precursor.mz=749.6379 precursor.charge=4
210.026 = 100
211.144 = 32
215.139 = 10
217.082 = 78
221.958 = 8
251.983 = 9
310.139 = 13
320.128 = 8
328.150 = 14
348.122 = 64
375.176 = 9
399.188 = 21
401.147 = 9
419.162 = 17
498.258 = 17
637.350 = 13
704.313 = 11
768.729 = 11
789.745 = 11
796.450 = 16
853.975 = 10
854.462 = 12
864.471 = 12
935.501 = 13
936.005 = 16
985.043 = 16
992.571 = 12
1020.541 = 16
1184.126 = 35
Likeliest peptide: TDMAPLPTEAVYDTEQLKKNLALMFR
Match probability: 90%
Chemical formula: C133H215N33O41S2 | Calculated monoisotopic mass: 2994.5195 Da | Precursor mass error: +1.0 ppm | Bond coverage: 12 of 25 | Protein's organism: Leishmania tarentolae | Residues whose order the peaks leave open: T1-D2, P5-L6, P7-E9, T14-K18, N20-L21, A22-R26
Peaks accounted for:
m/z 211.14: internal-PL
m/z 217.08: b2
m/z 310.14: internal-PTE-H2O
m/z 320.13: a3
m/z 328.15: internal-PTE
m/z 348.12: b3
m/z 399.19: internal-PTEA
m/z 401.15: b4-H2O
m/z 419.16: b4
m/z 498.26: internal-PTEAV
m/z 637.35: y5
m/z 789.75: y20+++
m/z 796.45: y13++
m/z 853.98: y14++
m/z 864.47: y7
m/z 935.50: y15++
m/z 936.01: y15++ iso1
m/z 985.04: y16++
m/z 992.57: y8
m/z 1020.54: y17++
m/z 1184.13: y20++

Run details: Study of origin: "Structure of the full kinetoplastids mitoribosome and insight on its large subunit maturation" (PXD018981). The study's record names Leishmania tarentolae and Trypanosoma cruzi cruzi. Digest: trypsin. These are HCD spectra acquired on Q Exactive.